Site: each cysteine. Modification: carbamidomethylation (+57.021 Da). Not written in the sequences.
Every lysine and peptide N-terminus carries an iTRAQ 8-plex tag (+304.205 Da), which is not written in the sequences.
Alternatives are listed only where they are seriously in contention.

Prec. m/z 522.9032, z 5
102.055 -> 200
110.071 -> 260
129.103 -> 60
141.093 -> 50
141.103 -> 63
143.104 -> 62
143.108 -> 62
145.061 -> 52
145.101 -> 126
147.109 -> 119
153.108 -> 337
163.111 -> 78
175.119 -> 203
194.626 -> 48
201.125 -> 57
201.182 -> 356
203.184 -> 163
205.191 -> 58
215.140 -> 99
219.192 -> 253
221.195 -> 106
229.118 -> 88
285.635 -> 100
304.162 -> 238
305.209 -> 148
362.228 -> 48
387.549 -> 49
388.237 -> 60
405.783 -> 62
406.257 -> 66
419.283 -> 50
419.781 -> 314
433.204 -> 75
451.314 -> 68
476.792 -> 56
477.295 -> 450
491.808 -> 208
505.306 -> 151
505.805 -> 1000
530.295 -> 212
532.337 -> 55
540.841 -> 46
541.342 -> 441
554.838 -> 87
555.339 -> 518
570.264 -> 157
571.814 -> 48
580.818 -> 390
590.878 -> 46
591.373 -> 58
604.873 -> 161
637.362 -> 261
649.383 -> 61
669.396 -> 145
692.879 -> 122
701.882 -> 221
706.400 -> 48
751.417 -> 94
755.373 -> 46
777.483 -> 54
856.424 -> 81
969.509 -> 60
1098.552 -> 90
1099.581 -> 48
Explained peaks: {"y(1) +R": 175.119, "y(2) +E": 304.162, "y(3) +E": 433.204, "y(4) +H": 570.264, "y(4)++": 285.635, "y(6)++ +GK": 530.295, "y(7)++ +T": 580.818, "y(7)+++": 387.549, "y(8)++ +I": 637.362, "y(9)++ +E": 701.882, "y(10)++ +V": 751.417, "b(1) +T": 406.257, "b(2)++ +K": 419.781, "b(3)++ +D": 477.295, "b(4)++ +G": 505.805, "b(5)++ +V": 555.339, "b(6)++ +V": 604.873, "b(7)++ +E": 669.396, "y(7)-H2O++": 571.814, "y(9)-H2O++": 692.879, "int(VE-CO)": 201.125, "int(IT)": 215.140, "int(VE)": 229.118, "int(TGK)": 591.373, "imm(E)": 102.055, "imm(H)": 110.071}
Suggested sequence: TKDGVVEITGKHEER - near certain, 99%
Modified residues: only the fixed ones; Molecular formula: C92[13C]21H192N31[15N]3O35; Calculated monoisotopic mass: 2609.4905 Da; Mass error: -4.2 ppm; Bonds covered: 13 of 14; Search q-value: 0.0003; Measured neutral mass: 2609.480 Da

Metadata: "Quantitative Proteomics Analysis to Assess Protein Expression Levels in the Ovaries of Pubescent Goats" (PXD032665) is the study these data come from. Species sampled: Capra hircus. Conditions of this sample: strain: Anhui white goat; material: ovary; itraq mix: prepubertal and pubertal ovaries. Proteolysis: trypsin. Run on Q Exactive HF.